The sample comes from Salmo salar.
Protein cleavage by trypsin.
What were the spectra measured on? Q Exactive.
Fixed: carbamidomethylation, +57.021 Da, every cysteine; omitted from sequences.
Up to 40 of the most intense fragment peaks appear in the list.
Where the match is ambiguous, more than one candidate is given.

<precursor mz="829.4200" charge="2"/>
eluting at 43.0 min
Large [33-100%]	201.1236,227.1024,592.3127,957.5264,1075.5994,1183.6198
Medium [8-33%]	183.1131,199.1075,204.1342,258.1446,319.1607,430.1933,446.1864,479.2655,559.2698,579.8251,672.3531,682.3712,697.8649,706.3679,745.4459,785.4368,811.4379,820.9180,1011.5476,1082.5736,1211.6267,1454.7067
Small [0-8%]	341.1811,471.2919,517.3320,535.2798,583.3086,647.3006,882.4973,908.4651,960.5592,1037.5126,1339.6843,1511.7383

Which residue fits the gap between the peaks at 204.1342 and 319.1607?
It works out to 115.0265, which fits aspartate (D) (residue mass 115.0269).

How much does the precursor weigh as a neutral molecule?
Multiplying (m/z − 1.00728) by 2 gives a neutral mass of 1656.825 Da.

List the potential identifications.
LLIGREEAEAEQDGK, probability 0.99

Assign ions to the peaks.
204.1342 [y2], 319.1607 [y3], 430.1933 [y4-NH3], 647.3006 [y6], 820.9180 [precursor-NH3^2+], 882.4973 [b8], 1011.5476 [b9], 1082.5736 [b10], 1211.6267 [b11], 1339.6843 [b12], 1454.7067 [b13], 1511.7383 [b14]

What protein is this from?
NAD(P)(+)--arginine ADP-ribosyltransferase (LOC106602776, A0A1S3RFN6), residues 143 to 157.

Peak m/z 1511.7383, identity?
Ion: b14. m/z: 1511.7383. Corresponds to the first 14 residues (LLIGREEAEAEQDG), charge 1+.